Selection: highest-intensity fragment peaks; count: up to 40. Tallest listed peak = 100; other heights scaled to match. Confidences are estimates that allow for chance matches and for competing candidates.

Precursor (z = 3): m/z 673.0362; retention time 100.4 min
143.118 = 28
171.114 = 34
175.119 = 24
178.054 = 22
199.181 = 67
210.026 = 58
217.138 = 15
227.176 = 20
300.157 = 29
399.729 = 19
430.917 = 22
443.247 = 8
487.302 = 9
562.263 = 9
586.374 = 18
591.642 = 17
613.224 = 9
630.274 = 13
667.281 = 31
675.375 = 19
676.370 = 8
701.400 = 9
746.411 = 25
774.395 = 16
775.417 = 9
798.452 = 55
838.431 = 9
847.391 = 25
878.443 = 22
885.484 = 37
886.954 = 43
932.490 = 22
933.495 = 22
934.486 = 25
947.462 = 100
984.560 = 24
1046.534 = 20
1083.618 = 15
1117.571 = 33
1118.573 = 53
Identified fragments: 175.119 [y1], 399.729 [y8(2+)], 443.247 [y9(2+)], 487.302 [y5], 586.374 [y6], 701.400 [y7], 798.452 [y8], 885.484 [y9], 934.486 [b8], 984.560 [y10], 1083.618 [y11]
Candidate peptides:
- YKQLGNVMVVSPDVGGVVR (0.90)
Modifications: none; Chemical formula: C89H149N25O26S; Theoretical neutral mass: 2016.0826 Da; Error: +2.1 ppm; Backbone bonds with an ion: 8 of 18; Neutral mass: 2016.087 Da; Order not fixed by the main ion series: Y1-M8, G15-V18

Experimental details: Protease for the digest: trypsin. The instrument in this experiment was Q Exactive.